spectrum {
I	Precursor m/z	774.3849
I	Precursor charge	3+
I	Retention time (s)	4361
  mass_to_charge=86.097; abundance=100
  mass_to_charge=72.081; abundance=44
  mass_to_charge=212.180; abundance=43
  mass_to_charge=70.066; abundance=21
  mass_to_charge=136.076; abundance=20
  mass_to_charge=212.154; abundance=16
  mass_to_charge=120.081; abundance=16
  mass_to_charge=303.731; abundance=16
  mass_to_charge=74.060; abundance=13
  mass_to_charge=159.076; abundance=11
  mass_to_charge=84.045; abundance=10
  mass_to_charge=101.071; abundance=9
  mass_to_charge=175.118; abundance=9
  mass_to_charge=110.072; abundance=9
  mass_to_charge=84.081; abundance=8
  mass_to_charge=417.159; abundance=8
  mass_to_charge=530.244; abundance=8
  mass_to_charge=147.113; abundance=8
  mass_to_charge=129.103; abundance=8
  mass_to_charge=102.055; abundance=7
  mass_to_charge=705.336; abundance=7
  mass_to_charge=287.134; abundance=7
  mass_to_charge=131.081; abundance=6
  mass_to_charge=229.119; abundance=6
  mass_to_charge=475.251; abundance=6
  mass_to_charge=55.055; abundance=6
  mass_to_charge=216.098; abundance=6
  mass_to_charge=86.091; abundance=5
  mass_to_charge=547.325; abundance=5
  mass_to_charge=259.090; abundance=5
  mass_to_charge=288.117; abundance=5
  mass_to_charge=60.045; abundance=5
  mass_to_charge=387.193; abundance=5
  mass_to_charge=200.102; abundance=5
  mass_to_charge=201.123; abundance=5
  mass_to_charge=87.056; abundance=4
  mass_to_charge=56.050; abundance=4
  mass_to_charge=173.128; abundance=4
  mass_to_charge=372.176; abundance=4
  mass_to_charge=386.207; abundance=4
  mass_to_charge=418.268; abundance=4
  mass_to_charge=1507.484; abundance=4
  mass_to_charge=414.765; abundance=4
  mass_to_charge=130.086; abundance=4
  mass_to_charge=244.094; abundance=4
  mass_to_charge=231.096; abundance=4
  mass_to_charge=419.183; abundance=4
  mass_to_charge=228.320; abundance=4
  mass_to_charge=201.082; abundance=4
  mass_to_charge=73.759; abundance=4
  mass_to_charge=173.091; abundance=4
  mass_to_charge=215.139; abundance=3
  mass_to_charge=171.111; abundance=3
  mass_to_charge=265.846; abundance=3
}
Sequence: SAEELSQAVTDLSTALTEAQEK
P(correct): 0.90
Other contenders: nothing close
Mods: none
Calculated mass: 2320.1282 Da
Error: +2.0 ppm
Explained intensity: 62%
Protein match: Chromosome partition protein Smc (smc, A0ABN9YNC5)
Protein positions: 866-887
Measured neutral mass: 2320.133 Da
Labelled peaks: [(60.045, "a1"), (72.081, "immonium V"), (74.060, "y1(2+)"), (84.045, "immonium E-H2O"), (84.081, "immonium K-NH3"), (86.097, "immonium L/I"), (101.071, "immonium Q"), (102.055, "immonium E"), (129.103, "y1-H2O"), (130.086, "y1-NH3"), (131.081, "a2"), (147.113, "y1"), (159.076, "b2"), (171.111, "AV internal"), (173.091, "TA internal"), (173.128, "LS-CO internal"), (200.102, "QA internal"), (201.123, "LS internal"), (215.139, "LT internal"), (216.098, "SQ internal"), (229.119, "DL internal"), (231.096, "TE internal"), (259.090, "EE internal"), (287.134, "SQA internal"), (288.117, "b3"), (372.176, "EEL internal"), (386.207, "y3-H2O"), (387.193, "y3-NH3"), (417.159, "b4"), (475.251, "y4"), (530.244, "b5"), (705.336, "y6")]

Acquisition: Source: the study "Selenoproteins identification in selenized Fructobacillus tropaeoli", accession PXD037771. Sample: Fructobacillus tropaeoli. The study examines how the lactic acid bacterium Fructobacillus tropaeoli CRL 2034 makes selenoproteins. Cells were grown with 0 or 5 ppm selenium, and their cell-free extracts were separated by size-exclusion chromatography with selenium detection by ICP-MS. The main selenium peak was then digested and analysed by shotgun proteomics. The sample: strain: CRL 2034; material: cell-free extract; medium: MRSf; time: 24 h growth; extract: size-exclusion chromatography selenium peak fraction, trypsin digest. Digested with trypsin. Which instrument and fragmentation? Q Exactive HF and HCD.